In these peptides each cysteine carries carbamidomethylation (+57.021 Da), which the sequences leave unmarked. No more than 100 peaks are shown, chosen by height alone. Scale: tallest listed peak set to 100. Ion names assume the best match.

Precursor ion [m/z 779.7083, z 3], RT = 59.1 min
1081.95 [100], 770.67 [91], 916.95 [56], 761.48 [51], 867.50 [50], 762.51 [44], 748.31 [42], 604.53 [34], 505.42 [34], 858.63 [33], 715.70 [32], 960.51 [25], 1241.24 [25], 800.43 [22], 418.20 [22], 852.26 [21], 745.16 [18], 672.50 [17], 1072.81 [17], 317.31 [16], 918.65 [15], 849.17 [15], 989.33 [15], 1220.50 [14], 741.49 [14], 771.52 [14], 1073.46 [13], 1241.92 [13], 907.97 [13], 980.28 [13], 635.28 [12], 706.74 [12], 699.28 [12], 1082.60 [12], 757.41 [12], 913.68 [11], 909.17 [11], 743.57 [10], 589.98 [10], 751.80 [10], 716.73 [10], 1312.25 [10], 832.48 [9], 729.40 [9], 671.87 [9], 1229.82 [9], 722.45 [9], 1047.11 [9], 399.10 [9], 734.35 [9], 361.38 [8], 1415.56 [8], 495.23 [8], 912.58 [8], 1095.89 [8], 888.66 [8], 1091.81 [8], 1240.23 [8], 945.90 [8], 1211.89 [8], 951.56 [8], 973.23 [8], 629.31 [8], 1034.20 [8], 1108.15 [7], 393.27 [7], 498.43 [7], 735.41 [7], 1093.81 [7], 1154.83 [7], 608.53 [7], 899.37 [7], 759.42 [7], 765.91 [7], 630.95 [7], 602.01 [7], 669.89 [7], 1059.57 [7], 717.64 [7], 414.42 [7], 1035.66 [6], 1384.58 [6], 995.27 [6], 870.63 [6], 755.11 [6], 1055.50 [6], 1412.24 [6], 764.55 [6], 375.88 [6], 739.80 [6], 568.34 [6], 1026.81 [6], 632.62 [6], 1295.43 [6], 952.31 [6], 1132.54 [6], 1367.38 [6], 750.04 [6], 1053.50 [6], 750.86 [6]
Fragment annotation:
361.38  y2
418.20  y3
505.42  y4
604.53  y5
918.65  y7
745.16  y12++
852.26  y14++
973.23  y16++
393.27  b3
635.28  b5
748.31  b6
1220.50  b10
867.50  b14++
916.95  b15++
960.51  b16++
989.33  b17++
1081.95  b18++
858.63  b14-H2O++
951.56  b16-H2O++
Call: NFMELLTNQEAQQWVSGWR
Match confidence: 0.98
Alternatives: none close
Mods: none
Calculated mass: 2336.1008 Da
Precursor error: +1.0 ppm
Share of listed intensity explained: 36%
Residues whose order the peaks leave open: N1-M3, E4-L5, N8-E10, A11-Q12, Q13-W14

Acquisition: Protease used: trypsin. Precursors were fragmented using CID; instrument: LTQ Orbitrap. Expect fragment mass errors of up to 0.5 m/z.